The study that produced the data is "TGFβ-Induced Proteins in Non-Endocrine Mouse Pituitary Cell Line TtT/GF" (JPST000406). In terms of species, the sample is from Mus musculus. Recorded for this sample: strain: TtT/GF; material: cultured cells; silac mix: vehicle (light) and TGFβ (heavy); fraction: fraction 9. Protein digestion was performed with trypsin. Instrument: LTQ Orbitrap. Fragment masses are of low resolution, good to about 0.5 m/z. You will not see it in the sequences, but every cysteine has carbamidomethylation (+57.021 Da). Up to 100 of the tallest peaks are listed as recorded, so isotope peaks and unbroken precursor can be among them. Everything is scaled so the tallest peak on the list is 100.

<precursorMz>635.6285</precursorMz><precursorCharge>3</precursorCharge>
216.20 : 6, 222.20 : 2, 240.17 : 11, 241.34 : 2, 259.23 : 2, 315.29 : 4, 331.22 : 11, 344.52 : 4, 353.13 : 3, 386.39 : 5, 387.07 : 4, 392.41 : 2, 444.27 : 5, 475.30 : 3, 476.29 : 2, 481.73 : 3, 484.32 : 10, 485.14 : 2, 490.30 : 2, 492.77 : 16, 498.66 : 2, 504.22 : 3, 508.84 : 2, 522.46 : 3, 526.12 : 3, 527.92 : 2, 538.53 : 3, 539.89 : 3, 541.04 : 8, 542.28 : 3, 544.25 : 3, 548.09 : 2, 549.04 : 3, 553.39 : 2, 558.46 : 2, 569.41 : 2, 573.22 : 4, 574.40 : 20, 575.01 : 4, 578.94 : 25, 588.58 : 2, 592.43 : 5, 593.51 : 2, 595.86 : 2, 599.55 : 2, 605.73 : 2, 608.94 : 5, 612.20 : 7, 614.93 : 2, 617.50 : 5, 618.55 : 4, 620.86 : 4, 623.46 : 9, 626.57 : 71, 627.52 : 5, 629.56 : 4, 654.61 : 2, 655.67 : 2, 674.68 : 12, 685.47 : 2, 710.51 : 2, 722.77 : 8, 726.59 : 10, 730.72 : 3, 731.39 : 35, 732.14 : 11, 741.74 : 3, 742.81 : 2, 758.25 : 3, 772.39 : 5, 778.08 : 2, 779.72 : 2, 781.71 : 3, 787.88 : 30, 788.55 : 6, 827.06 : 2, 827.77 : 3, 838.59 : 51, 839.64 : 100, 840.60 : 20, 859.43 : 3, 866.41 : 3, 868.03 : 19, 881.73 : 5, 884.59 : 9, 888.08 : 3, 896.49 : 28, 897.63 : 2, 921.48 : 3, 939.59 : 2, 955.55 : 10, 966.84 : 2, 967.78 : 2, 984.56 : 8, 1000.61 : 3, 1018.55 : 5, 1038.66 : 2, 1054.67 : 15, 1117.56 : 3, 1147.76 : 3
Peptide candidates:
1. LGCINAEYPDSFGHYR[Label:13C(6)] (99%)
Molecular formula: C78[13C]6H119N23O26S
Share of listed intensity explained: 29%
Species: Mus musculus
Measured neutral mass: 1903.864 Da
Order taken from the database: A6-E7, S11-R16
Peak labels:
731.39 → y12++
787.88 → y13++
896.49 → y15++
578.94 → y14+++
574.40 → y9++
868.03 → y14++
492.77 → y8++
674.68 → y11++
331.22 → b3
984.56 → y8
772.39 → y6
1018.55 → b9
921.48 → b8
758.25 → b7